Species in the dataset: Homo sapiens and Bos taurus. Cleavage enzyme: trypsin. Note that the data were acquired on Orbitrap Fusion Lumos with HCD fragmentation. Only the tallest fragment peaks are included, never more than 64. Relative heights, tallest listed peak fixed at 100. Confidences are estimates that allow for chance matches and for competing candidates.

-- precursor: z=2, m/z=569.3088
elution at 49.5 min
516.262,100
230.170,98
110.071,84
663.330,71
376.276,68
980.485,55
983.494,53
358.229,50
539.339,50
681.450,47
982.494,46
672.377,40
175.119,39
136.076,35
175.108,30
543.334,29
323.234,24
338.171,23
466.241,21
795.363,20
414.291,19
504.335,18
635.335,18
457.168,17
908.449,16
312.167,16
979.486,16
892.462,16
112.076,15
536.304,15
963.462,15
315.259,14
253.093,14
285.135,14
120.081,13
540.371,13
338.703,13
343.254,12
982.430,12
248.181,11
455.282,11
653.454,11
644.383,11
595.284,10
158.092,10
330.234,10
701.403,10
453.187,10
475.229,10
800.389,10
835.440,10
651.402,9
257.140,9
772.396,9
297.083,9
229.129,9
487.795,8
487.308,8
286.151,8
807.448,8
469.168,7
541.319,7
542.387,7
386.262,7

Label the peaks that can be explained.
ion	m/z
y1 +R	175.119
y4 +YGA	466.241
y5 +E	595.284
y7 +AE	795.363
b1 +[TMT6plex]-L	343.254
b2 +A	414.291
b3 +E	543.334
b4 +E	672.377
b5 +Y	835.440
b6 +G	892.462
y1-NH3	158.092
y2-NH3	229.129
y3-NH3	286.151
a1	315.259
a4	644.383
a5	807.448
Imm-Y	136.076
intact tag	230.170

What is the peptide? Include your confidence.
1) [TMT6plex]-LAEEYGAR (prob. 99%)

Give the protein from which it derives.
DNA-binding protein SMUBP-2 (IGHMBP2, P38935, Homo sapiens), residues 426 to 433.

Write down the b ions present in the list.
b1, b2, b3, b4, b5 and b6.

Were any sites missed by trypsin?
Zero missed sites.